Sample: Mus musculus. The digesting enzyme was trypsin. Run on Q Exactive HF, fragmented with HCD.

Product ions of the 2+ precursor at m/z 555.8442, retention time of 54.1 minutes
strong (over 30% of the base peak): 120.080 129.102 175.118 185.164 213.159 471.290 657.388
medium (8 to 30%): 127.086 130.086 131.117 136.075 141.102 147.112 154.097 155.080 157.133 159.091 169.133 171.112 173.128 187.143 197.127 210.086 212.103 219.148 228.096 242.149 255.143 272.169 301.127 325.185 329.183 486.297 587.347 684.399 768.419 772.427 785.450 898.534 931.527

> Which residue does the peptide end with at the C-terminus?
Lysine (K)

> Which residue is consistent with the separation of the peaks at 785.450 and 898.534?
The step is 113.084; leucine or isoleucine (L/I) has residue mass 113.084 and matches it.

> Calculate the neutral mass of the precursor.
Multiplying (m/z − 1.00728) by 2 gives a neutral mass of 1109.674 Da.

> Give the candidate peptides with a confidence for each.
LVLQSVPNIK
How sure: 99%
Runners-up: none in contention

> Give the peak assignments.
129.102 is y1-H2O, 130.086 is y1-NH3, 147.112 is y1, 185.164 is a2, 213.159 is b2, 325.185 is int. PNI, 329.183 is int. LQS, 471.290 is y4, 657.388 is y6, 768.419 is y7-NH3, 785.450 is y7, 898.534 is y8

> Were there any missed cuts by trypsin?
Missed sites: 0.

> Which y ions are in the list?
y1, y4, y6, y7 and y8.

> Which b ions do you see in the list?
b2.

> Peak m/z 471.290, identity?
You are looking at y4 at m/z 471.290, which corresponds to the last 4 residues (PNIK), charge 1+.